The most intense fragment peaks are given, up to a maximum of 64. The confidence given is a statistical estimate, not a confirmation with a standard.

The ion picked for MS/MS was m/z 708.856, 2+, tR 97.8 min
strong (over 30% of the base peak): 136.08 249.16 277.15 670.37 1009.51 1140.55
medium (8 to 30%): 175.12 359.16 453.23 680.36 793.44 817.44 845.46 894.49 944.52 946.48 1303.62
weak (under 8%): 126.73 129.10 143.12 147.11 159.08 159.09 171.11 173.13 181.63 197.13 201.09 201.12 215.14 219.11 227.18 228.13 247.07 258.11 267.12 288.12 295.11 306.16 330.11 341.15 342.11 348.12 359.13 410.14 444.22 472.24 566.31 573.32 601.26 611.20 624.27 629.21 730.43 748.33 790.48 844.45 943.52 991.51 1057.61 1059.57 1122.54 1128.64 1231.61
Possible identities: {"IYMDTLNIFMR": 0.99}
Formula: C64H101N15O17S2 | Bonds covered: 10 of 10 | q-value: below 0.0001 | Protein: Growth hormone-inducible transmembrane protein (Ghitm, G3HLR4) | Neutral mass: 1415.697 Da
Matched peaks:
136.08	immonium Y
175.12	y1
197.13	internal TL-18
215.14	internal TL
228.13	internal LN
247.07	internal MD
249.16	a2
267.12	internal YM-28
277.15	b2
295.11	internal YM
306.16	y2
330.11	internal MDT-18
348.12	internal MDT
410.14	internal YMD
453.23	y3
566.31	y4
624.27	b5
680.36	y5
793.44	y6
894.49	y7
946.48	b8-18
991.51	y8-18
1009.51	y8
1122.54	y9-18
1140.55	y9
1303.62	y10
Probably mixed in: WGDIEFPPPFGR, charge 2, m/z 709.35; its peaks: b3 359.13, y5 573.32, b5 601.26, y6 670.37, b6 748.33, y7 817.44, y9 1059.57, y11 1231.61

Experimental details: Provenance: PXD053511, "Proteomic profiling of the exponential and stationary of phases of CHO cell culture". Sample origin: Cricetulus griseus. Recorded for this sample: strain: CHO-K1GS (non-antibody producing); material: cell pellet; medium: CD FortiCHO with 4 mM L-glutamine; treatment: cycloheximide before harvest; dose: 100 µg/ml for 5 min; time: 96 h (exponential phase). Enzyme: trypsin. The mass spectrometer used was Orbitrap Eclipse, with HCD as the fragmentation method.